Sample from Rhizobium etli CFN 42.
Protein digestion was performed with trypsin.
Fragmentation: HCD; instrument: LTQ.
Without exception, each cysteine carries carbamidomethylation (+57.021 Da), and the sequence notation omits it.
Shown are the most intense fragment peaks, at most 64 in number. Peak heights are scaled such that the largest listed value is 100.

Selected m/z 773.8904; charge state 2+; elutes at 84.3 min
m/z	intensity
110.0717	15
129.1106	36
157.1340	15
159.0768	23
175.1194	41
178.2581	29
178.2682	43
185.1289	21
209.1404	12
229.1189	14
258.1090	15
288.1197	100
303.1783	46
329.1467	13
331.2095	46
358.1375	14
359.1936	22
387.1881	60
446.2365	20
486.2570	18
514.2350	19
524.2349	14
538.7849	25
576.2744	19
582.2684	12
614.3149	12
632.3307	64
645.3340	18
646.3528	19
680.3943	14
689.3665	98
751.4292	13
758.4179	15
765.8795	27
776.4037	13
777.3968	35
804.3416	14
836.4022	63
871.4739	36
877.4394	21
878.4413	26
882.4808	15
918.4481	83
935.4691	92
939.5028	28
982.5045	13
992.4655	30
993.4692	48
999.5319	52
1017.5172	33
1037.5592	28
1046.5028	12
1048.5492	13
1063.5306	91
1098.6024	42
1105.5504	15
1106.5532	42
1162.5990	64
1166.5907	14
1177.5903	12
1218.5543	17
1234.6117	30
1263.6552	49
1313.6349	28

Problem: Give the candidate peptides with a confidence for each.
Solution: IAEGALDTSISGEQR
Estimated confidence: 0.99

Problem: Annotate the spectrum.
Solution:
m/z 303.1783: y2
m/z 175.1194: y1
m/z 992.4655: y9
m/z 877.4394: y8
m/z 185.1289: b2
m/z 576.2744: y5
m/z 157.1340: a2
m/z 1105.5504: y10

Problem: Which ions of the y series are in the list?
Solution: y1, y2, y5, y8, y9 and y10.

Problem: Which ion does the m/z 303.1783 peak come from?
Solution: Identity of m/z 303.1783: y2 - the last 2 residues (QR), charge 1+.

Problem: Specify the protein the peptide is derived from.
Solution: Methyl-accepting chemotaxis protein (mcpZch1, Q2KCB2), residues 464 to 478.